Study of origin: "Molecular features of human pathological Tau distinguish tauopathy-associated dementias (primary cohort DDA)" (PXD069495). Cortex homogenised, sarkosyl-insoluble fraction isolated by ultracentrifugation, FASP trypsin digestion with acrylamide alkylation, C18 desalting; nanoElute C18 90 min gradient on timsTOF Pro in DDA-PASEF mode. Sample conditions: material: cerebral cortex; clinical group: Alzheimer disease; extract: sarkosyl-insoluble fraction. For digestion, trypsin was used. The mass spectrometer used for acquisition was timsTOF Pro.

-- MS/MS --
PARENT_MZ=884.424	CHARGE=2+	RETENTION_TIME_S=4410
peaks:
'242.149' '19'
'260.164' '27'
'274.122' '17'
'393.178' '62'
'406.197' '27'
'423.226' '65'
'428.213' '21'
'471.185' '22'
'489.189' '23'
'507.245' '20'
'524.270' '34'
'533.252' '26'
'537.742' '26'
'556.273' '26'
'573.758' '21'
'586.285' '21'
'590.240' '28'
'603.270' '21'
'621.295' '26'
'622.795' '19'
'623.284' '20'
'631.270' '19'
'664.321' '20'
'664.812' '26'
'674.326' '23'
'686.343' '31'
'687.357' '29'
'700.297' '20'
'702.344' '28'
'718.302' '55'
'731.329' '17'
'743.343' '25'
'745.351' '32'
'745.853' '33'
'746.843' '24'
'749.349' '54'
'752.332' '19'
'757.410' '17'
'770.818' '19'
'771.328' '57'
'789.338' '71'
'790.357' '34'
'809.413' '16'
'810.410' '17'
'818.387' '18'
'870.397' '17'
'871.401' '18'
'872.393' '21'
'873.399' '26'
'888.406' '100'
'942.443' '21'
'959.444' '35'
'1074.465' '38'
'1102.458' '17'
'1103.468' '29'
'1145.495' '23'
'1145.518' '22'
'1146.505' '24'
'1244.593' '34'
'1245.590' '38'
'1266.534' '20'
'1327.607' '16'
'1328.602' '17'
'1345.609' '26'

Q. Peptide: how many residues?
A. Residues: 18.

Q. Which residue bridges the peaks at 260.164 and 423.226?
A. The step is 163.062; tyrosine (Y) has residue mass 163.063 and matches it.

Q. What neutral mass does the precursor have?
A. Neutral mass: 1766.833 Da; formula: (m/z − 1.00728) × 2.

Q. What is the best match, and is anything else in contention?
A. SGSAADTQAVADAVTYQL
Posterior probability: 0.99
Could also be: none close

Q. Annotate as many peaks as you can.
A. 888.406 (b10); 789.338 (b9); 423.226 (y3); 393.178 (int(TYQ)); 771.328 (b9-H2O); 718.302 (b8); 1245.590 (b14 isotope); 1074.465 (b12); 959.444 (b11); 1244.593 (b14); 524.270 (y4); 590.240 (b7); 260.164 (y2); 406.197 (y3-NH3); 1345.609 (b15); 489.189 (b6); 1145.518 (b13); 471.185 (b6-H2O); 507.245 (y4-NH3); 700.297 (b8-H2O); 242.149 (y2-H2O); 871.401 (b10-H2O isotope); 810.410 (y7 isotope); 870.397 (b10-H2O); 1328.602 (b15-NH3); 809.413 (y7); 1327.607 (b15-H2O)

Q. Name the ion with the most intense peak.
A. The peak at m/z 888.406 is b10: the first 10 residues (SGSAADTQAV), charge 1+.

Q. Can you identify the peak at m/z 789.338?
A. The m/z 789.338 peak is b9, meaning the first 9 residues (SGSAADTQA), charge 1+.

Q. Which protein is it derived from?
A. Proteasome subunit beta type-6 (PSMB6, P28072), residues 80 to 97.